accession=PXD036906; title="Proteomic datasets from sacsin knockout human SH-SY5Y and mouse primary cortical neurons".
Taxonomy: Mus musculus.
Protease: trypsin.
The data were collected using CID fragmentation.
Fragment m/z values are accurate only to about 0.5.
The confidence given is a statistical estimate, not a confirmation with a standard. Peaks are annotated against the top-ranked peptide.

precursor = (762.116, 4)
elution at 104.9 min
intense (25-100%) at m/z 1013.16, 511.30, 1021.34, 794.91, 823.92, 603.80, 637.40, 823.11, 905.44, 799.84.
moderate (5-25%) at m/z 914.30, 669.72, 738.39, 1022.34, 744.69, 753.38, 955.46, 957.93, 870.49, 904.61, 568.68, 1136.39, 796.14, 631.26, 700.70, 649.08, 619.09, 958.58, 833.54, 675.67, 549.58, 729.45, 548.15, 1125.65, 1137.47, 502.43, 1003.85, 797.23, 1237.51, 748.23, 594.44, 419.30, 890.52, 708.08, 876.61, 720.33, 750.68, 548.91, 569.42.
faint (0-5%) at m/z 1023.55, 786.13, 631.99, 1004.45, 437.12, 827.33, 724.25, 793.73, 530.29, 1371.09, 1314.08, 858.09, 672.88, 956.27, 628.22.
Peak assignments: 419.30 = y3, 548.15 = y4, 649.08 = y5, 1021.34 = y8, 511.30 = y8^2, 1136.39 = y9, 568.68 = y9^2, 1237.51 = y10, 619.09 = y10^2, 700.70 = y11^2, 958.58 = y16^2, 672.88 = b9^2, 738.39 = b10^2, 794.91 = b11^2, 823.11 = b12^2, 904.61 = b13^2, 955.46 = b14^2, 1013.16 = b15^2, 1125.65 = b17^2, 1314.08 = b20^2, 631.26 = y5-H2O, 1022.34 = y8 isotope, 1137.47 = y9 isotope
Candidate: [TMT6plex]-LDWSHNFTNMLGYTDPQFTELMR, confident
Modified residues: a TMT 6/10/11-plex tag on the N-terminus; Formula: C134[13C]4H202N33[15N]O40S2; Calculated monoisotopic mass: 3044.4364 Da; Share of listed intensity explained: 52%; Bond coverage: 12 of 22; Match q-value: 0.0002; Neutral mass: 3044.435 Da; Order not fixed by the main ion series: L1-F7, T8-N9, P16-Q17, L21-R23